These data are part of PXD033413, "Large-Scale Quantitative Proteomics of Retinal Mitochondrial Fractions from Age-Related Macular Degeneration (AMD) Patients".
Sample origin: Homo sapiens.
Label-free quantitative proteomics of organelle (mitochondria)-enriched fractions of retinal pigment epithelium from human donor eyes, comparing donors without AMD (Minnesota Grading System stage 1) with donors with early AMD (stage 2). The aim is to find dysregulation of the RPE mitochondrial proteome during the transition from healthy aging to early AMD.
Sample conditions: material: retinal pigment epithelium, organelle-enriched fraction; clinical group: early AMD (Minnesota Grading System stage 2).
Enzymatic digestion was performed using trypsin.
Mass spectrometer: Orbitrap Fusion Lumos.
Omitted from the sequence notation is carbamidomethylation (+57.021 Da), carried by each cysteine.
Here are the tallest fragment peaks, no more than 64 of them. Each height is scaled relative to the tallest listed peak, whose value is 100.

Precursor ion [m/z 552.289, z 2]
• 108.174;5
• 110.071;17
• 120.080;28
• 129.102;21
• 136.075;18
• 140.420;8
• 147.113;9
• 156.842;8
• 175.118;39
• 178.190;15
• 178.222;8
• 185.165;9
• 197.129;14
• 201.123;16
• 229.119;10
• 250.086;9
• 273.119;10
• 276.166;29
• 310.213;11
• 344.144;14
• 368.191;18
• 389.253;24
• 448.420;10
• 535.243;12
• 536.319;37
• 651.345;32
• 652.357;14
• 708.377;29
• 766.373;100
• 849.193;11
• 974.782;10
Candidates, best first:
#1 (pyro)-QIIDDFITR | 99%
Chemical formula: C50H78N12O16
Theoretical neutral mass: 1102.5659 Da
Protein: DnaJ homolog subfamily C member 16 (DNAJC16, Q9Y2G8)
Taxon: Homo sapiens
Assignments:
175.118 → y1
276.166 → y2
389.253 → y3
536.319 → y4
651.345 → y5
766.373 → y6
197.129 → a2
310.213 → a3
201.123 → ID-CO internal
229.119 → ID internal
344.144 → IDD internal
120.080 → immonium F